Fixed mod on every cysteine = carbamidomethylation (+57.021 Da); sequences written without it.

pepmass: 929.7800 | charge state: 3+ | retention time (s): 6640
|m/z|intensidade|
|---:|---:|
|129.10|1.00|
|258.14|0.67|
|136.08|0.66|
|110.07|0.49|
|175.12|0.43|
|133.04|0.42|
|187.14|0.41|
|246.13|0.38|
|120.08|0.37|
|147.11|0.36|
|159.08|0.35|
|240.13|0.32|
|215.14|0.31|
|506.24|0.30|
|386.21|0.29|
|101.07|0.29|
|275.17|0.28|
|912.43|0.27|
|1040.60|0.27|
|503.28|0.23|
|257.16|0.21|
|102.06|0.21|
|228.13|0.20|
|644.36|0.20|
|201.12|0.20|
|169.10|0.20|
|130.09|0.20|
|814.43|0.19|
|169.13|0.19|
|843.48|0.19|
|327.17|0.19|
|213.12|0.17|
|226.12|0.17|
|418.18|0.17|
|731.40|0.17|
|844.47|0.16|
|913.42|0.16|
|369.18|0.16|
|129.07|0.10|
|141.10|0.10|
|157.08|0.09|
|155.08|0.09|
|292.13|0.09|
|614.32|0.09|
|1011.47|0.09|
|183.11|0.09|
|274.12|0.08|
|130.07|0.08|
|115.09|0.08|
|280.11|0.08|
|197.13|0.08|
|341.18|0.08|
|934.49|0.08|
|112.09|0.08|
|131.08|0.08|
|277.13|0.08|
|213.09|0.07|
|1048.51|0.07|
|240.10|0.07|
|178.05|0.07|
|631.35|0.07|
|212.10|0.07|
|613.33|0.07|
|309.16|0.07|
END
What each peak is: y1+ (147.11); y2+ (275.17); y4+ (503.28); y5+ (631.35); y7+ (843.48); y16++ (1048.51); b2+ (159.08); b3+ (258.14); b4+ (418.18); y1-H2O+ (129.10); y1-NH3+ (130.09); y2-H2O+ (257.16); y3-H2O+ (386.21); y5-H2O+ (613.33); y5-NH3+ (614.32); b3-H2O+ (240.13); a2+ (131.08); imm(Q) (101.07); imm(E) (102.06); imm(H) (110.07); imm(F) (120.08); imm(C(cam)) (133.04); imm(Y) (136.08)
Likeliest peptide: TGVCICFYQHKEEYQLVQVEQK isolated at M+1
Certainty: 0.85
Elemental formula: C123H188N32O38S2
Calculated mass: 2785.3204 Da
Bond coverage: 9 of 21
Protein: Nucleolar RNA helicase 2 (DDX21, Q9NR30)
Location: 534-555
Organism: Homo sapiens
Measured neutral mass: 2786.318 Da (M+1 peak)
Residues whose order the peaks leave open: T1-G2, I5-C6, F7-Q15, L16-V17, V19-E20

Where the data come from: Sample from Homo sapiens. Sample conditions: material: peripheral blood mononuclear cells; treatment: inflammatory stimulation plus dexamethasone; extract: nuclear proteins; method: Q Exactive LC-MS/MS. Digestion enzyme: trypsin. Fragmentation was carried out by HCD.